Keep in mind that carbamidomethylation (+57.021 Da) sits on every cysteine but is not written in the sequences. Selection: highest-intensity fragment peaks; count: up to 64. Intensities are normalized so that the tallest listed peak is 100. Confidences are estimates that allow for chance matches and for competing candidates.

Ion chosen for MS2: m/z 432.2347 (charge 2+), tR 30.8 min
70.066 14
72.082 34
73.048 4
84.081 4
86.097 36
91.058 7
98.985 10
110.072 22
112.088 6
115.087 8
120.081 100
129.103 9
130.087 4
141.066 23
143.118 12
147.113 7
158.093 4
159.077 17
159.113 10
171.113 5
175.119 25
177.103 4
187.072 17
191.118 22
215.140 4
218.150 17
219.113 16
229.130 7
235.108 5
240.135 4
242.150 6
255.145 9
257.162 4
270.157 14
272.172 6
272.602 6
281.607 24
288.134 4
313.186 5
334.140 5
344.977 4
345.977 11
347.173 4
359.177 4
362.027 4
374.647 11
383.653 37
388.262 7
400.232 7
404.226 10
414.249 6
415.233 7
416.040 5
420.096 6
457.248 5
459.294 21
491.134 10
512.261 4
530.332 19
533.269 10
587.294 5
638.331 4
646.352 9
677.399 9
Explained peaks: [(147.113, "y1"), (218.150, "y2"), (459.294, "y5"), (530.332, "y6"), (677.399, "y7"), (187.072, "b2"), (334.140, "b3"), (129.103, "y1-H2O"), (130.087, "y1-NH3"), (159.077, "a2"), (242.150, "AGI internal"), (313.186, "AAGI internal"), (347.173, "FAAG internal"), (84.081, "immonium K-NH3"), (86.097, "immonium L/I"), (120.081, "immonium F")]
Likeliest peptide: ADFAAGIAK
Estimated probability: 99%
Mods: none; Elemental formula: C39H62N10O12; Calculated monoisotopic mass: 862.4549 Da; Error: -0.0 ppm; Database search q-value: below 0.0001; Protein match: Oxidoreductase (FRAAL6795, Q0RAX2); Species: Frankia alni; Precursor neutral mass: 862.455 Da; Residues the ladder does not order: A1-D2, A5-I7

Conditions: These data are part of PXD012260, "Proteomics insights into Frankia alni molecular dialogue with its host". The material is from Frankia alni ACN14a. Conditions of this sample: strain: ACN14a. Digestion: trypsin. The instrument in this experiment was Q Exactive.